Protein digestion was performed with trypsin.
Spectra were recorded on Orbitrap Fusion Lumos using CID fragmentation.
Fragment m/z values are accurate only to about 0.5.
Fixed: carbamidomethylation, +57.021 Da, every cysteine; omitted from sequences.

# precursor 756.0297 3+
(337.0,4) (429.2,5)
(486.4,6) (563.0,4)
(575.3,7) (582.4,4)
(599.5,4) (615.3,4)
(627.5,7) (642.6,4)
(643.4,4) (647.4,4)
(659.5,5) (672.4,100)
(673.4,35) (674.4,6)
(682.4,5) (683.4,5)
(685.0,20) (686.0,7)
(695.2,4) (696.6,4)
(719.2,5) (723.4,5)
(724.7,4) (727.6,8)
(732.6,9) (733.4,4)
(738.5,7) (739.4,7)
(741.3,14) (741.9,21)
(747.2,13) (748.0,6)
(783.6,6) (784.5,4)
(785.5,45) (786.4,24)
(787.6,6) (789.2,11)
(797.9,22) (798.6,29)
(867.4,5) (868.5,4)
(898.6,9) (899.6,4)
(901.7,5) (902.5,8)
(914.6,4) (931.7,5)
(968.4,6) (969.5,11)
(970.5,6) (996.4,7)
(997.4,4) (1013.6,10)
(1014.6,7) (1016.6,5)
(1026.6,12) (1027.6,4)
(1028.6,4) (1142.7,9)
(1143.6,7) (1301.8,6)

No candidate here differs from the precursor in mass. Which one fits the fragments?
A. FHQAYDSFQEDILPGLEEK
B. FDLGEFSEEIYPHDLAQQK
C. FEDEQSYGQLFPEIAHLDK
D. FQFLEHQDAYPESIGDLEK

It's A: FHQAYDSFQEDILPGLEEK. b and y ions with a match: 15 for A, 1 for B, 2 for C and 4 for D.

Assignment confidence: secure
Peaks accounted for: y5 = 575.3; y6 = 672.4; y7 = 785.5; y8 = 898.6; y9 = 1013.6; y10 = 1142.7; b5 = 647.4; b8 = 996.4; b11++ = 685.0; b12++ = 741.3; b13++ = 797.9; b16++ = 931.7; b12-H2O++ = 732.6; b13-H2O++ = 789.2; y6 isotope = 673.4; y7 isotope = 786.4; y8 isotope = 899.6; b8 isotope = 997.4; y9 isotope = 1014.6; y10 isotope = 1143.6